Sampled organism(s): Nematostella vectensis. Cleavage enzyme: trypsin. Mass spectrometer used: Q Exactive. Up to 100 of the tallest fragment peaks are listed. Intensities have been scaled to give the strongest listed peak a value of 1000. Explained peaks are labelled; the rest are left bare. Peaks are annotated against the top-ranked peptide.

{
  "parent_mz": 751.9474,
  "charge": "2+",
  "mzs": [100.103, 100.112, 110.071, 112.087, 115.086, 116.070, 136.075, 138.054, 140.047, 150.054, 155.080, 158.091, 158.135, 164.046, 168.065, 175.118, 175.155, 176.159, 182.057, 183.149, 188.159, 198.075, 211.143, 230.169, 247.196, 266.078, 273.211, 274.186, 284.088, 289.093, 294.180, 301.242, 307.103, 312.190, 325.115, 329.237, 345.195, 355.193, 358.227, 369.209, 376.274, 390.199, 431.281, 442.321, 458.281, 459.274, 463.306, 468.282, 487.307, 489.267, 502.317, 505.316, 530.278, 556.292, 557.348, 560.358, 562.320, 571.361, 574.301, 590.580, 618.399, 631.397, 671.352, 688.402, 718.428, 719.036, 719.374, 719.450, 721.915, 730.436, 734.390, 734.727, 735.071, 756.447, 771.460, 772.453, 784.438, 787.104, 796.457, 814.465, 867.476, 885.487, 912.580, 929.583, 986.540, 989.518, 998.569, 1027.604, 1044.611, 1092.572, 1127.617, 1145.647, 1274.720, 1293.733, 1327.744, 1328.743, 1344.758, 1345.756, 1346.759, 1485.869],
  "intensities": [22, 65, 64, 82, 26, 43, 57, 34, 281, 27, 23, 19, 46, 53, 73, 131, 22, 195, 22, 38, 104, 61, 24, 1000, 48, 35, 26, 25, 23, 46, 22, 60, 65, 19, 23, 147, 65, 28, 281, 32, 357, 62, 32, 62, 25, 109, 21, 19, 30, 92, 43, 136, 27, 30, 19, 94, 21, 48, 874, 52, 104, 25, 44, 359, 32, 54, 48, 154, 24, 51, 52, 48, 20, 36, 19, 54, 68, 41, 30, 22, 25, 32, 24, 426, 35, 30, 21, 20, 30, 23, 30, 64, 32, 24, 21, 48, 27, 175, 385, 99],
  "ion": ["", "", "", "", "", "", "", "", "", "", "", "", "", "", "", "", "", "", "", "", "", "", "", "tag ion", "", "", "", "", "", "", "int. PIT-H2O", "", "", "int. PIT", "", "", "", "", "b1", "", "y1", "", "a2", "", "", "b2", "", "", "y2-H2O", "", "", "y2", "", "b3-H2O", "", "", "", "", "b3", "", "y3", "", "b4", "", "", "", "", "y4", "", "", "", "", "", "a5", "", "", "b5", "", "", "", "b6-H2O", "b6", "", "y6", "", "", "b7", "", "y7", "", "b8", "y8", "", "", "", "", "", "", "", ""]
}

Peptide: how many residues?
Peptide length = 9 residues.

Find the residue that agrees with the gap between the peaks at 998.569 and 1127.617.
A difference of 129.048 is observed; it matches glutamate (E), residue mass 129.043.

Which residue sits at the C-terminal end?
K (lysine).

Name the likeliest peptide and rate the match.
(tmt)-QTDPITLEK(tmt), probability 0.99

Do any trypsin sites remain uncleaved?
Zero missed sites.